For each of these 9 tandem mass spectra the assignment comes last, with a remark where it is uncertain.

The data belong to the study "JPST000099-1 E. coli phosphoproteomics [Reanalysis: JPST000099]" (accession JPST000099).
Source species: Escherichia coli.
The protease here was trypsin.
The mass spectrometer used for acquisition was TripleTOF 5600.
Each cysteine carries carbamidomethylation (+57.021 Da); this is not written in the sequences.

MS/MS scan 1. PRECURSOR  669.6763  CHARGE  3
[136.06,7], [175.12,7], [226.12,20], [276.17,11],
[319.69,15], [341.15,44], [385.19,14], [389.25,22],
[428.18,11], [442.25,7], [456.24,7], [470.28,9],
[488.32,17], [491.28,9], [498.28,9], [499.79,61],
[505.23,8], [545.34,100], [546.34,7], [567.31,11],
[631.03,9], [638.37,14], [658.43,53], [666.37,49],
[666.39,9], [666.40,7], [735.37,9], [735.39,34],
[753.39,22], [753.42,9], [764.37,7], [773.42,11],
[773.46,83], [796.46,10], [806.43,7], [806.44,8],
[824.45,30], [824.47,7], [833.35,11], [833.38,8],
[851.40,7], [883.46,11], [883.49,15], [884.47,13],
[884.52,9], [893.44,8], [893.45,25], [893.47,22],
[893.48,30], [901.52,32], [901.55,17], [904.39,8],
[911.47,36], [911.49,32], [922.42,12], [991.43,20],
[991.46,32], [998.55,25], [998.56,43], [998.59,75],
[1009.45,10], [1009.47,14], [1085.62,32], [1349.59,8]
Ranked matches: {"RNNLS(ph)VSASPQDIGVLTR": "secure, 98%"}
Share of listed intensity explained: 62%
Bond coverage: 11 of 17
From protein: Adenylate cyclase (cyaA, Q8XAP1)
Position in protein: 403-420
Annotation: y5 = 545.34, y7 = 773.46, y9++ = 499.79, y6 = 658.43, b6-H3PO4 = 666.37, internal-PQD = 341.15, y9 = 998.56, b9-H3PO4 = 911.47, y10 = 1085.62, y8 = 901.52, b8-H3PO4 = 824.45, b7-H3PO4 = 753.39, y3 = 389.25, b9-H2O = 991.43, internal-PQ = 226.12, y4 = 488.32, y8-H2O = 883.49, b3 = 385.19, y8-NH3 = 884.47, b8 = 922.42, y2 = 276.17, internal-SPQD = 428.18, b5-H3PO4 = 567.31, b9 = 1009.45, y9-NH3++ = 491.28, b4 = 498.28, b9++ = 505.23, b7-H2O = 833.38, b8-H2O = 904.39, b12 = 1349.59, y8-H2O++ = 442.25, b9-H3PO4++ = 456.24

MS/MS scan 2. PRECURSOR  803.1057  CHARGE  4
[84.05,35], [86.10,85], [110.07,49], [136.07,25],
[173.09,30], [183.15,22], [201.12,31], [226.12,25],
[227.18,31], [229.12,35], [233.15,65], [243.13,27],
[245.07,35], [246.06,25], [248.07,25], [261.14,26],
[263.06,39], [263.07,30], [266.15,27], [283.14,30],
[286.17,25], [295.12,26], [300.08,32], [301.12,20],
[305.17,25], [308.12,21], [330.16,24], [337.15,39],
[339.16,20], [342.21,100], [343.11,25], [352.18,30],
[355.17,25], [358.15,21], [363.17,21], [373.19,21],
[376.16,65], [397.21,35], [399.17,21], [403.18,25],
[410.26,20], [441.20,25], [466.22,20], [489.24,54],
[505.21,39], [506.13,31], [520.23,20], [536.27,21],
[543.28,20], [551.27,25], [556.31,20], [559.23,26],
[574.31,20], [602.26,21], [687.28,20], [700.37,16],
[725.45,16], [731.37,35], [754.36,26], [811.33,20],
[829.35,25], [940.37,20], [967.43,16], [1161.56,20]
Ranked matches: {"LIDM(ox)LEDCDDVQEVYHNGEISDEVAATL": "uncertain, 60%", "other": "uncertain, 40%"}
Annotation: b3 = 342.21, Imm-L/I = 86.10, internal-IDM(ox) = 376.16, b4 = 489.24, Imm-H = 110.07, b6 = 731.37, b2 = 227.18, internal-DCDD = 506.13, y7-H2O = 700.37

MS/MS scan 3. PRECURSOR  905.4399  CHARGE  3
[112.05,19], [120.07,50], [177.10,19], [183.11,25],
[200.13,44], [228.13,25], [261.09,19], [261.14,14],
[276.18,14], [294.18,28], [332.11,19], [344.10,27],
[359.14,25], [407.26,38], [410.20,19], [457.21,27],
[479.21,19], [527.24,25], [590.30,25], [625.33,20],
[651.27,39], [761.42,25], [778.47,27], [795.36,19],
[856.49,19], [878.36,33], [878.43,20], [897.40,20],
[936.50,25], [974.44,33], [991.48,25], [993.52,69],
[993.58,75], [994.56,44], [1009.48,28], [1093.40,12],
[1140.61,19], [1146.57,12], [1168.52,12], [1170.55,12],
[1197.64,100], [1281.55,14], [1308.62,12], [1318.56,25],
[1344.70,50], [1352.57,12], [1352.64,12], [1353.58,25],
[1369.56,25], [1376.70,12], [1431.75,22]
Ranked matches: {"QVSGMEYTLCNSFGFGGTNGSLIFK": "probable, 90%"}
Share of listed intensity explained: 36%
Bond coverage: 9 of 24
From protein: 3-oxoacyl-[acyl-carrier-protein] synthase 2 (fabF, P0AAI7)
Position in protein: 387-411
Annotation: y12 = 1197.64, y10 = 993.52, y13 = 1344.70, y3 = 407.26, b8-H2O = 878.36, y2 = 294.18, b9 = 1009.48, b9-H2O = 991.48, y12-H2O++ = 590.30, y7-NH3 = 761.42, y9 = 936.50, y14 = 1431.75, y11 = 1140.61, b12-H2O = 1352.57

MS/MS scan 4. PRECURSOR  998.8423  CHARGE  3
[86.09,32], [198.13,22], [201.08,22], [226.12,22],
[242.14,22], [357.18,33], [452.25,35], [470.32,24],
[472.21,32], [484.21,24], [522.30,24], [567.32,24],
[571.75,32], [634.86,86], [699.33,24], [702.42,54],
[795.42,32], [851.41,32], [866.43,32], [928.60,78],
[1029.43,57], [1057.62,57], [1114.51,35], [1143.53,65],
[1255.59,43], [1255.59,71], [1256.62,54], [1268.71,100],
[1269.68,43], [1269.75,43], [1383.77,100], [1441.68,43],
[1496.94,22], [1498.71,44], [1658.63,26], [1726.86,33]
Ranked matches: {"LQQY(ph)REMLIADGIDPNELLNSLAAVK": "probable, 90%"}
Share of listed intensity explained: 49%
Bond coverage: 10 of 25
From protein: DNA-binding protein H-NS (hns, P0ACG0)
Position in protein: 58-83
Annotation: y12 = 1268.71, y13 = 1383.77, y12++ = 634.86, y9 = 928.60, y10 = 1057.62, b7 = 1029.43, y7 = 702.42, b12 = 1498.71, b9 = 1255.59, b11 = 1441.68, Imm-L/I = 86.09, b8++ = 571.75, internal-PNELL = 567.32

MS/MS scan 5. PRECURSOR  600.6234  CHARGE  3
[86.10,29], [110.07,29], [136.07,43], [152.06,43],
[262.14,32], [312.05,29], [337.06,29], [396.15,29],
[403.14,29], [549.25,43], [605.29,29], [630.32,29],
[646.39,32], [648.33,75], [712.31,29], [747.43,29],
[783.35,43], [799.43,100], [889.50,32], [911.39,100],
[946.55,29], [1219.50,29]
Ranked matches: {"(pyro)-QQSNDRAQQIVDATDK": "probable, 90%"}
Share of listed intensity explained: 43%
Bond coverage: 6 of 15
From protein: Transaldolase B (talB, P0A871)
Position in protein: 61-76
Annotation: b8 = 911.39, y6 = 648.33, y5 = 549.25, b7 = 783.35, y2 = 262.14, y6-H2O = 630.32, Imm-L/I = 86.10, b6 = 712.31

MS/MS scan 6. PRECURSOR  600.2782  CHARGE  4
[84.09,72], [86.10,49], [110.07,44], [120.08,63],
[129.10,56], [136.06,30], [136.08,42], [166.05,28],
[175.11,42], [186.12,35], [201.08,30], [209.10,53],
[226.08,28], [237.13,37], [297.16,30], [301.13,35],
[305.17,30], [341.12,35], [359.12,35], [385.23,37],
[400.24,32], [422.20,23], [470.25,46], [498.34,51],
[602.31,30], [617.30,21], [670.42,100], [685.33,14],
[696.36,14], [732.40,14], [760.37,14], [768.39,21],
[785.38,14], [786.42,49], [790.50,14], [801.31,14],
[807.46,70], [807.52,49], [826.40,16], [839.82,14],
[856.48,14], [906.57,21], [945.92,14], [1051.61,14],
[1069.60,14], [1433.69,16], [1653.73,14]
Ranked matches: {"AEGKSEFAENDAY(ph)VHATPLIR": "favoured, 75%", "AEGKS(ph)EFAENDAYVHATPLIR": "outside chance, 15%"}
From protein: Dihydrolipoyllysine-residue acetyltransferase component of pyruvate dehydrogenase complex (aceF, P06959)
Position in protein: 314-334
Annotation for the first candidate: y6 = 670.42, Imm-F = 120.08, y4 = 498.34, Imm-L/I = 86.10, b5++ = 237.13, b2 = 201.08, y10-NH3++ = 602.31, y8 = 906.57

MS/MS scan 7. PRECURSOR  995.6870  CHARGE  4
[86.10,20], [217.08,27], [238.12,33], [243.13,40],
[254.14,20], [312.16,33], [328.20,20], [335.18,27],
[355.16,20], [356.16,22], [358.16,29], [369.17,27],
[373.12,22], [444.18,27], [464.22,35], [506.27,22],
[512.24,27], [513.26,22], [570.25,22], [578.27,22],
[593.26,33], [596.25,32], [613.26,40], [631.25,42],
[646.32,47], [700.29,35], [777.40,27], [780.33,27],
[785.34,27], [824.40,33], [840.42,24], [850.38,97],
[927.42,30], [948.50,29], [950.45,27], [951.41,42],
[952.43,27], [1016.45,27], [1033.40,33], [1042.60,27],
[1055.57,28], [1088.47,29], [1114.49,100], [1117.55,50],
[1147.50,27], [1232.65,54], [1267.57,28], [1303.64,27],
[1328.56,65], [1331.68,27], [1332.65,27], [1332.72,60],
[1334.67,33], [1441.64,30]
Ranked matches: {"GDEDTIMEAALEAGAEDVVTYDDGAIDVYTAWEEMGK": "probable, 90%"}
Share of listed intensity explained: 31%
Bond coverage: 10 of 36
From protein: Probable transcriptional regulatory protein YebC (yebC, P67176)
Position in protein: 145-181
Annotation: y9 = 1114.49, y7 = 850.38, y11 = 1328.56, y8 = 951.41, b6 = 631.25, b6-H2O = 613.26, y4 = 464.22, y5 = 593.26, b10 = 1033.40, y12 = 1441.64, y3 = 335.18, Imm-L/I = 86.10

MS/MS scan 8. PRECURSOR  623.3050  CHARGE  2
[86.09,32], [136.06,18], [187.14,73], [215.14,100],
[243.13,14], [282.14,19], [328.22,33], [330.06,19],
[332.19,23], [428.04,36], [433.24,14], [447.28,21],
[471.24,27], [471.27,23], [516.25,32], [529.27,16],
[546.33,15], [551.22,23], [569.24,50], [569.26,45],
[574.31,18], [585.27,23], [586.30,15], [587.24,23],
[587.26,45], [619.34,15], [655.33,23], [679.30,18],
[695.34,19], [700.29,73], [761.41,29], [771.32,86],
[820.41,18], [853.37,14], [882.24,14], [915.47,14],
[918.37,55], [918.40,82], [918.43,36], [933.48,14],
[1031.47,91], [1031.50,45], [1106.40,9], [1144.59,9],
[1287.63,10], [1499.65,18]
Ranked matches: {"TLIFAMPGST(ph)K": "uncertain, 60%", "TLIFAMPGS(ph)TK": "outside chance, 35%"}
From protein: Molybdenum cofactor biosynthesis protein B (moaB, P0AF00)
Position in protein: 131-141
Annotation for the first candidate: b2 = 215.14, y9 = 1031.47, y7 = 771.32, a2 = 187.14, y6 = 700.29, y8 = 918.37, y5 = 569.24, b3 = 328.22, Imm-L/I = 86.09, y5-H2O = 551.22, precursor-H3PO4++ = 574.31, y8-H3PO4 = 820.41, b5 = 546.33, y9-H3PO4 = 933.48

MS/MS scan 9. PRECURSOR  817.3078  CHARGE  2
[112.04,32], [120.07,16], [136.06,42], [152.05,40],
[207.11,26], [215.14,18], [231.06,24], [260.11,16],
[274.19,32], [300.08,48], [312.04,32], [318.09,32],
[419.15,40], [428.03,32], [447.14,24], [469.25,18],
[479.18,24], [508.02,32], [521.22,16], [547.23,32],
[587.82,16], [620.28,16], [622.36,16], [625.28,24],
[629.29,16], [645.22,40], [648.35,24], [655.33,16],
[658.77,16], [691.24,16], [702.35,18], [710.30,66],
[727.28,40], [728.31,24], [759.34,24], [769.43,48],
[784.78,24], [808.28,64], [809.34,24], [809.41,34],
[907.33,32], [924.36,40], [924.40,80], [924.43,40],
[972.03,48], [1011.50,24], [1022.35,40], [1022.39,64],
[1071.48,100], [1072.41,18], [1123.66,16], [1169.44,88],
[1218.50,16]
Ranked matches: {"DDSFFDVYT(ph)ECR": "favoured, 80%", "DDSFFDVY(ph)TECR": "outside chance, 20%"}
From protein: Tryptophanase (tnaA, Q8XB34)
Position in protein: 284-295
Annotation for the first candidate: y8-H3PO4 = 1071.48, y8 = 1169.44, y7-H3PO4 = 924.40, y5-H3PO4 = 710.30, y5 = 808.28, b3-H2O = 300.08, y4 = 645.22, y7 = 1022.35, b3 = 318.09, y4-H3PO4 = 547.23, y6 = 907.33, b2 = 231.06, b9-H3PO4 = 1072.41, y9-H3PO4 = 1218.50